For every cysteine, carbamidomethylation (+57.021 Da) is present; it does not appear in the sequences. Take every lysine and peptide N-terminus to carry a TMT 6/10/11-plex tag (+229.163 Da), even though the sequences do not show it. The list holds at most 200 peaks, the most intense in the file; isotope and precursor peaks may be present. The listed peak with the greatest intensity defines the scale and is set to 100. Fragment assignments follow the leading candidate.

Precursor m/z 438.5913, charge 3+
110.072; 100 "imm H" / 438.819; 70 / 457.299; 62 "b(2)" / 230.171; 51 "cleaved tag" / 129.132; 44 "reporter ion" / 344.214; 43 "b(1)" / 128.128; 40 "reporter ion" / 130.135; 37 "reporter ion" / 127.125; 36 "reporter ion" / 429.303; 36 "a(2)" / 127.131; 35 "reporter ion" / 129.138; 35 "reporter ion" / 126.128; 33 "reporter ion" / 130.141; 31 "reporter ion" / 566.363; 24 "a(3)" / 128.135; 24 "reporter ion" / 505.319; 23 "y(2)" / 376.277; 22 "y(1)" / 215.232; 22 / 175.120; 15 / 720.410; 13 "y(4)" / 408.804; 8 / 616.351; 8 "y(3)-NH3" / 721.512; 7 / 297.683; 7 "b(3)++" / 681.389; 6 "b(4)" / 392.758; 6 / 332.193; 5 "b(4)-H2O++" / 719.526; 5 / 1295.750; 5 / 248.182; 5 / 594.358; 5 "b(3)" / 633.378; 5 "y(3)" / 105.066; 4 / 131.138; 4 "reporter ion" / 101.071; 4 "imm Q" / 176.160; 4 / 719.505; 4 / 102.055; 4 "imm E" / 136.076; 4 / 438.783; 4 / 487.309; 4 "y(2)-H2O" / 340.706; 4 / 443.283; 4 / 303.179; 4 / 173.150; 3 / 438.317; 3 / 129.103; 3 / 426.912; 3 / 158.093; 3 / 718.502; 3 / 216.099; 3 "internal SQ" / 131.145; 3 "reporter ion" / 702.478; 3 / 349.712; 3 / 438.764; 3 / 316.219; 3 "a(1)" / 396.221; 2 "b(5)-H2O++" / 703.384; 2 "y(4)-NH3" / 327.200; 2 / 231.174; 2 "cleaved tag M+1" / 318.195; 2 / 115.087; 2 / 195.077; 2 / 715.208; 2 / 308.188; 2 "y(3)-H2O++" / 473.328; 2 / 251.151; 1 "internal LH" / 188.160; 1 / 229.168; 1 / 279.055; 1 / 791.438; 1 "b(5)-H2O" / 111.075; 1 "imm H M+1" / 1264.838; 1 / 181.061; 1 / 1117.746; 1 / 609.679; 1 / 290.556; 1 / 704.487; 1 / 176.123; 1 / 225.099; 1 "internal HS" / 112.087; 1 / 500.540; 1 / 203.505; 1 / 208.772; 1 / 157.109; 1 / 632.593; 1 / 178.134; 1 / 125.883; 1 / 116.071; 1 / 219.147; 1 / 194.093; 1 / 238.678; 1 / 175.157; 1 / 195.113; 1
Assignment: NLHSQEK - 99%
PTMs: only the fixed ones
Calculated mass: 1312.7505 Da
Bonds covered: 6 of 6
Protein match: Isoform 3 of Ligand-dependent corepressor (LCOR, Q96JN0-3)
Protein positions: 522-528
Organism: Homo sapiens

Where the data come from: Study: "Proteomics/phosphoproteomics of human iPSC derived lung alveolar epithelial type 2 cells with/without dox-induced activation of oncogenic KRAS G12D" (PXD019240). Sample source (organism): Homo sapiens. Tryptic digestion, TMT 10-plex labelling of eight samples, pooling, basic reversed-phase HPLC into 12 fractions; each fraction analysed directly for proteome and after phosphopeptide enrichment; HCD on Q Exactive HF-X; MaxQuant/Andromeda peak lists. Sample conditions: strain: iPSC line with NKX2-1 GFP and SFTPC tdTomato reporters; material: iPSC-derived alveolar epithelial type 2 cells; genotype: doxycycline-inducible KRAS G12D in AAVS1; extract: whole proteome; tmt mix: doxycycline vs vehicle. Digestion: trypsin. Instrument: Q Exactive HF-X. Charge deconvolution was applied to those fragments whose charge was readable.